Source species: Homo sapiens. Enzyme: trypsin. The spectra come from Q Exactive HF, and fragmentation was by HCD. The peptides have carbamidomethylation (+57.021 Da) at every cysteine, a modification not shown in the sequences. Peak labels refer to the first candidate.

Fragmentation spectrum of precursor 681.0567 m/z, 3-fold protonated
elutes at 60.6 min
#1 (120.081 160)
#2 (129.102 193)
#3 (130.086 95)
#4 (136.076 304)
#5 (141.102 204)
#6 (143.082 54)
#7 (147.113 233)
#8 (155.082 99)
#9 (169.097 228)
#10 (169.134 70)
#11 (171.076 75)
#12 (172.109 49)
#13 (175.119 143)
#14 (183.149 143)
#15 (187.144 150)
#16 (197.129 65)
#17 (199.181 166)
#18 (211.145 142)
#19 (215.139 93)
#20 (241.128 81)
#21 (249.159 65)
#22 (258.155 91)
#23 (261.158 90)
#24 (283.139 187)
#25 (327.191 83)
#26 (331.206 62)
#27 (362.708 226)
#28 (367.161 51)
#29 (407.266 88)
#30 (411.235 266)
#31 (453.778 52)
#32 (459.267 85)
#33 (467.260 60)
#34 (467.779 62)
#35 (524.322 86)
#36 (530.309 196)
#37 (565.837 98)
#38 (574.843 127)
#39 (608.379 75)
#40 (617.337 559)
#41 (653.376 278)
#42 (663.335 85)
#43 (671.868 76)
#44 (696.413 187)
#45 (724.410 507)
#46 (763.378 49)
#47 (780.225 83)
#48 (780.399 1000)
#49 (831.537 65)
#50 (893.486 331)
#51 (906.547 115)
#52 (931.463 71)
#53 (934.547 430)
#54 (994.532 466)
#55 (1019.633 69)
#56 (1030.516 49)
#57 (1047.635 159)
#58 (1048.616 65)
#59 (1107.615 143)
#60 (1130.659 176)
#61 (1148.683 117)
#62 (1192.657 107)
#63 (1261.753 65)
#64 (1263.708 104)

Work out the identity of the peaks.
{"imm Y": 136.076, "internal-AP-CO": 141.102, "internal-PG": 155.082, "internal-AP": 169.097, "y1": 175.119, "internal-PL-CO": 183.149, "internal-LT-CO": 187.144, "internal-LT-H2O": 197.129, "internal-PL": 211.145, "internal-LT": 215.139, "b2-NH3": 241.128, "b2": 258.155, "b6^2": 327.191, "y3": 331.206, "b7^2": 362.708, "b8^2": 411.235, "y4": 459.267, "internal-PGLQA": 467.260, "b9^2": 467.779, "b10^2": 524.322, "y5": 530.309, "b11-H2O^2": 565.837, "b11^2": 574.843, "y6": 617.337, "b6": 653.376, "a7": 696.413, "b7": 724.410, "y7-NH3": 763.378, "y7": 780.399, "y8": 893.486, "a9": 906.547, "b9": 934.547, "y9": 994.532, "a10": 1019.633, "b10": 1047.635, "y10": 1107.615, "b11-H2O": 1130.659, "b11": 1148.683, "b12": 1261.753}

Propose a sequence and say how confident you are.
  TRPGLQAPLLTLYSAQGVR (99%)

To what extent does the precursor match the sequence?
m/z calculated: 681.0566. Resulting error: +0.1 ppm.